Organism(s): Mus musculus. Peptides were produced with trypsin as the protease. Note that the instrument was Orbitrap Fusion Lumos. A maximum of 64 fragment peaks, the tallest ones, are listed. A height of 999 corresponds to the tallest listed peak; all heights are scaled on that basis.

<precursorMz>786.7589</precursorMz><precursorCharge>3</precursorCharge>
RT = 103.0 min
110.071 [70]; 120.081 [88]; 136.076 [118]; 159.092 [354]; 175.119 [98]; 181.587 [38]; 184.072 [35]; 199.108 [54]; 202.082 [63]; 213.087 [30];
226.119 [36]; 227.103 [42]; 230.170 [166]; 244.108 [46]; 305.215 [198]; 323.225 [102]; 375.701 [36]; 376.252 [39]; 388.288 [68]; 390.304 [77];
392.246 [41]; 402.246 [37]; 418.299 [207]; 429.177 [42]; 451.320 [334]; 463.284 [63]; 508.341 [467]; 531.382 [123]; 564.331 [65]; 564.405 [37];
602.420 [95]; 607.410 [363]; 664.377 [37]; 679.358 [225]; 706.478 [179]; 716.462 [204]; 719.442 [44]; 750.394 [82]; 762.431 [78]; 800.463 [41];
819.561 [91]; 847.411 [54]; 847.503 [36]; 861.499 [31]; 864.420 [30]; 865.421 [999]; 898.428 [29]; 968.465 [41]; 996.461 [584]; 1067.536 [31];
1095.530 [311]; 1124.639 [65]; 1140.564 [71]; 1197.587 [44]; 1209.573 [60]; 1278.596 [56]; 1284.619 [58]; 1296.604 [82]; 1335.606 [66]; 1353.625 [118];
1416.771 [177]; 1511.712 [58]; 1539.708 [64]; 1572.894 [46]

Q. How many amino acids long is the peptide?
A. Number of residues: 17.

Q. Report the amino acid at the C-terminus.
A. Lysine, symbol K.

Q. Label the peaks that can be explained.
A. 451.320 -> y1+, 508.341 -> y2+, 607.410 -> y3+, 706.478 -> y4+, 819.561 -> y5+, 392.246 -> b1+, 463.284 -> b2+, 564.331 -> b3+, 679.358 -> b4+, 750.394 -> b5+, 865.421 -> b6+, 996.461 -> b7+, 1095.530 -> b8+, 1209.573 -> b9+, 1296.604 -> b10+, 1353.625 -> b11+, 1539.708 -> b12+, 847.411 -> b6-H2O+, 1278.596 -> b10-H2O+, 1335.606 -> b11-H2O+, 968.465 -> a7+, 1067.536 -> a8+, 1511.712 -> a12+, 184.072 -> internal NS-H2O, 202.082 -> internal NS, 244.108 -> internal GW, 159.092 -> imm. W, 305.215 -> tag ion

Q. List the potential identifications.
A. [TMTpro]-SATDADMVNSGWLVVGK[TMTpro]
Match confidence: high
Runners-up: none in contention
Apparently also in the isolation window: [TMTpro]-LIANMPESGPSYEFQLTR/3 at m/z 786.41, with 175.119 -> y1+, 531.382 -> b2+, 602.420 -> b3+, 664.377 -> y5+, 716.462 -> b4+, 847.503 -> b5+, 1140.564 -> y9+, 1197.587 -> y10+, 1284.619 -> y11+